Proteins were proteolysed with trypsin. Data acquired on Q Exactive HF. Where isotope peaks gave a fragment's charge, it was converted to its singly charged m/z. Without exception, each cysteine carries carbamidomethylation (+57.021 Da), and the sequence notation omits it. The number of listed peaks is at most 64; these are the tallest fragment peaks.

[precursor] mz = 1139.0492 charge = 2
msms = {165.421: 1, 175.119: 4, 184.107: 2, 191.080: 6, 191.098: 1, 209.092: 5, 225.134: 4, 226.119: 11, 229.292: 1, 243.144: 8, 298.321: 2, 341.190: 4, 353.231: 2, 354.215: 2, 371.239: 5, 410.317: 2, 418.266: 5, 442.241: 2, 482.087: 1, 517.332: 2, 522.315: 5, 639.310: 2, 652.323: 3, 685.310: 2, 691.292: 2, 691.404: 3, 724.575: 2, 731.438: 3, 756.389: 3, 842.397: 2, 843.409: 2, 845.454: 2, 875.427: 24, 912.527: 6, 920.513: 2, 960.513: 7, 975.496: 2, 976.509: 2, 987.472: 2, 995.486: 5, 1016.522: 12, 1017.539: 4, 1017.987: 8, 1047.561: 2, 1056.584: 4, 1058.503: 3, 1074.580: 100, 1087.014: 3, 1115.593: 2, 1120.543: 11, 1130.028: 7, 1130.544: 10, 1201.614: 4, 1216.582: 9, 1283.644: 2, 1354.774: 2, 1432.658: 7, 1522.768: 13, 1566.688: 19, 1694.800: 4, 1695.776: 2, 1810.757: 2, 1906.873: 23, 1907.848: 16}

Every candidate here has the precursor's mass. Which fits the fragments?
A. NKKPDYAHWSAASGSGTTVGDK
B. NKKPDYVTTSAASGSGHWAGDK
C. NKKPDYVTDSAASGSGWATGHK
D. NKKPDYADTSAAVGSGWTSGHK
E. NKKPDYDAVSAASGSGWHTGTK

(C)
The counts of b and y ions that match are 5 for A, 8 for B, 14 for C, 7 for D and 5 for E.

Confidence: confident, 99%
Fragment ions: b2-H2O 225.134; b2-NH3 226.119; b2 243.144; y3 341.190; b3-H2O 353.231; b3-NH3 354.215; b3 371.239; y4 442.241; internal-PDYVTD 691.292; y7 756.389; y8 843.409; b7 845.454; y10 987.472; y20^2 1017.987; y11 1058.503; p-H2O^2 1130.028; p-NH3^2 1130.544; b11-H2O 1201.614; y13 1216.582; y15 1432.658; y17 1694.800; y19 1906.873